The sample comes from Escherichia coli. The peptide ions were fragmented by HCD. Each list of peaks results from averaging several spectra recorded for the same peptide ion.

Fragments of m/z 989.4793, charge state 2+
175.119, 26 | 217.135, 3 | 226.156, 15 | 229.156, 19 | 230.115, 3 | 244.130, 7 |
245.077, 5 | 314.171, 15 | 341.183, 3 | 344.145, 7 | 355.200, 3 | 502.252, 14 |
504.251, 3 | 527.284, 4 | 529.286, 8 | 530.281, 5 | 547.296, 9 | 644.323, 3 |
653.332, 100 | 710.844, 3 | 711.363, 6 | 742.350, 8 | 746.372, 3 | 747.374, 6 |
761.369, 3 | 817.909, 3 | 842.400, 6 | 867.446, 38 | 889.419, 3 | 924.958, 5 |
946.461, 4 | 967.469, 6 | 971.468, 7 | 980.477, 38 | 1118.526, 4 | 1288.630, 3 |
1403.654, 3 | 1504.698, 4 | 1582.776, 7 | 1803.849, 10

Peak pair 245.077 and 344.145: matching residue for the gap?
A residue mass of 99.068, that of valine (V), matches the observed gap of 99.068.

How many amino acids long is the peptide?
Length: 17 residues.

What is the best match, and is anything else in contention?
EDVLTDGIQTFPDRTDR, 99%

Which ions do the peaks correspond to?
175.119 y1 | 230.115 int. QT | 245.077 b2 | 344.145 b3 | 504.251 y8++ | 529.286 y4-H2O | 530.281 y4-H2O iso1 | 547.296 y4 | 653.332 y11++ | 710.844 y12++ | 742.350 y6-NH3 | 761.369 y13++ | 817.909 y14++ | 867.446 y15++ | 889.419 y7-NH3 | 924.958 y16++ | 971.468 b9 | 980.477 parent-H2O++ | 1118.526 y9-NH3 | 1288.630 y11-NH3 | 1403.654 y12-NH3 | 1504.698 y13-NH3 | 1803.849 b16

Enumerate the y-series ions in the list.
y1, y4, y8, y11, y12, y13, y14, y15 and y16.

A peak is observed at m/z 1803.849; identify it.
The peak at m/z 1803.849 comes from b16, that is, the first 16 residues (EDVLTDGIQTFPDRTD), charge 1+.

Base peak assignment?
The ion y11++ gives the peak at m/z 653.332; it corresponds to the last 11 residues (GIQTFPDRTDR), charge 2+.

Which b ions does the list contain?
b2, b3, b9 and b16.